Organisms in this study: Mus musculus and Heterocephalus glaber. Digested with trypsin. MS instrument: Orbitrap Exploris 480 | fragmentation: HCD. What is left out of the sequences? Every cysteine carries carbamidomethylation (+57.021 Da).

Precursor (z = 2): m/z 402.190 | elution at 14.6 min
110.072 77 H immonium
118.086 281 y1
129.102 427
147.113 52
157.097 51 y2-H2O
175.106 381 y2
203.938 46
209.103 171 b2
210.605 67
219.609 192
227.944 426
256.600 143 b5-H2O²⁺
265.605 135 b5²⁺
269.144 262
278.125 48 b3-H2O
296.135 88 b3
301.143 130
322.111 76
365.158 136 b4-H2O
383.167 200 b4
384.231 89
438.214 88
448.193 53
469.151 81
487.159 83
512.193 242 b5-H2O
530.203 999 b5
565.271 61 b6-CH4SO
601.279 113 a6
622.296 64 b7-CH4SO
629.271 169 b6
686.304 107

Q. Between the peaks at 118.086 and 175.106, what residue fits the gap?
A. The peaks are 57.020 apart, matching glycine (G) with residue mass 57.021.

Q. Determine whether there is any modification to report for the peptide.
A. Reportable modification: yes; oxidation on M5.

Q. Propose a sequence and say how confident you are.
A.
#1 AHSSM(ox)VGV (high)

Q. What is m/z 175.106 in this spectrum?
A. You are looking at y2 at m/z 175.106, which corresponds to the last 2 residues (GV), charge 1+.

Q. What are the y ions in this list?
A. y1 and y2.

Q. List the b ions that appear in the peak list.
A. b2, b3, b4, b5 and b6.

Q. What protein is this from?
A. Phosphoglycerate kinase 1 (Pgk1, P09411, Mus musculus), residues 172 to 179; the same sequence is also encoded elsewhere (other genes: 1).